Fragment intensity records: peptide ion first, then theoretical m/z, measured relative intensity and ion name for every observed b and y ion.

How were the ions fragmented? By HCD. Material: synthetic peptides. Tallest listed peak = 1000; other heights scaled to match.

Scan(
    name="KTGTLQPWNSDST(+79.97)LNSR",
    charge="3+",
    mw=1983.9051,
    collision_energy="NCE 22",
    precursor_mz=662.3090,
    productMz=[1073.426,1026.537,959.383,912.494,872.351,862.388,757.324,742.812,726.414,678.783,658.318,629.362,614.801,537.217,513.772,501.303,489.278,480.195,456.751,376.194,363.711,315.184,262.151,175.119],
    int=[310,70,300,140,150,50,110,80,50,1000,90,900,90,110,170,100,100,60,100,220,60,40,50,30],
    assignment=["y(9)+","b(9)+","y(8)+","b(8)+","y(7)+","b(15)++","y(6)+","y(12)++","b(7)+","y(11)++","b(12)++","b(6)+","b(11)++","y(9)++","b(9)++","b(5)+","y(4)+","y(8)++","b(8)++","y(3)+","b(7)++","b(6)++","y(2)+","y(1)+"]
)

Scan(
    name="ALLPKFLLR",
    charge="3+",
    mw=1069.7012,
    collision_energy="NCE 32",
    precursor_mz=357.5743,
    productMz=[773.503,676.450,548.355,443.797,401.287,387.255,338.729,288.203,185.128,175.119],
    int=[450,610,1000,40,190,490,100,80,150,160],
    assignment=["y(6)+","y(5)+","y(4)+","y(7)++","y(3)+","y(6)++","y(5)++","y(2)+","b(2)+","y(1)+"]
)

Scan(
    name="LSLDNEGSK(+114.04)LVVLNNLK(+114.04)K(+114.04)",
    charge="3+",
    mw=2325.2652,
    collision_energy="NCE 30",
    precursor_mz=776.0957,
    productMz=[1369.732,1270.664,1268.769,1171.595,1155.684,1107.098,1058.511,1056.616,1007.040,957.548,844.464,827.984,816.373,798.933,730.421,672.320,635.836,616.378,586.301,503.294,429.234,261.156,201.123],
    int=[70,160,80,200,220,120,190,720,210,770,890,80,70,70,470,120,140,300,120,1000,190,770,590],
    assignment=["b(12)+","b(11)+","y(9)+","b(10)+","y(8)+","y(17)++","b(9)+","y(7)+","y(15)++","y(6)+","y(5)+","y(12)++","b(8)+","b(14)++","y(4)+","b(6)+","b(11)++","y(3)+","b(10)++","y(2)+","b(4)+","y(1)+","b(2)+"]
)

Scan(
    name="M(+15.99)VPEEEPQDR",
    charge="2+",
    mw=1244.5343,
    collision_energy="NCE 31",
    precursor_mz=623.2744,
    productMz=[999.438,902.385,773.342,644.300,515.257,500.223,247.111,175.119],
    int=[1000,80,140,70,140,530,170,50],
    assignment=["y(8)+","y(7)+","y(6)+","y(5)+","y(4)+","y(8)++","b(2)+","y(1)+"]
)

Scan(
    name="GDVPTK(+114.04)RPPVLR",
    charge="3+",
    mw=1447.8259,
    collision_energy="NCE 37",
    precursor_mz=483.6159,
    productMz=[638.896,589.362,581.377,540.835,490.312,484.324,369.243,288.203,272.124,175.119,173.056],
    int=[60,1000,230,190,50,20,10,10,10,130,40],
    assignment=["y(10)++","y(9)++","y(5)+","y(8)++","y(7)++","y(4)+","y(6)++","y(2)+","b(3)+","y(1)+","b(2)+"]
)

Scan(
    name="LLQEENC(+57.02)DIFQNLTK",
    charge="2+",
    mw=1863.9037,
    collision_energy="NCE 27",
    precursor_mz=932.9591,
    productMz=[1638.743,1510.684,1381.642,1262.572,1252.599,1138.556,1115.504,978.525,863.499,819.875,750.414,727.362,613.319,603.346,484.277,475.287,361.245,355.234,248.160,227.175,147.113],
    int=[100,625,525,75,650,500,150,525,250,350,1000,100,200,425,250,525,225,600,500,400,175],
    assignment=["y(13)+","y(12)+","y(11)+","b(10)+","y(10)+","y(9)+","b(9)+","y(8)+","y(7)+","y(13)++","y(6)+","b(6)+","b(5)+","y(5)+","b(4)+","y(4)+","y(3)+","b(3)+","y(2)+","b(2)+","y(1)+"]
)